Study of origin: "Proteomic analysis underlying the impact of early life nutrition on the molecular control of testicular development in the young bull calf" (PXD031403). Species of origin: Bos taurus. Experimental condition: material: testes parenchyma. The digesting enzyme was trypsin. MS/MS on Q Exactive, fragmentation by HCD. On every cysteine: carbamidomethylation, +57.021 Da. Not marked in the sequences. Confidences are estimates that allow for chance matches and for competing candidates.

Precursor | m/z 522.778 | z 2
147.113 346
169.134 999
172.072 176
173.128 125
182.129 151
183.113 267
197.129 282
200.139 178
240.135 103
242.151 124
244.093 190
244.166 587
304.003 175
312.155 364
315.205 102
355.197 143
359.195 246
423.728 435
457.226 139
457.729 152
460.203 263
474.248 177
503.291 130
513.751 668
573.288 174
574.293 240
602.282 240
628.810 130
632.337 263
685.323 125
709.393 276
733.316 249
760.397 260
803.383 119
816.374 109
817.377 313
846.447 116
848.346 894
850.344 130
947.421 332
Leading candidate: GNIQEIQSR - 85%; alternatively PTHFTVNTK - 5%
The fragments do not clearly separate these candidates.
Elemental formula: C42H73N15O16; Theoretical neutral mass: 1043.5360 Da; Bond coverage: 4 of 8; Protein match: Ribosome-releasing factor 2, mitochondrial (GFM2, A6QNM2); Residues: 711-719; Observed mass: 1043.541 Da
Assignments (best match): 632.337 is y5, 760.397 is y6, 172.072 is b2, 503.291 is y4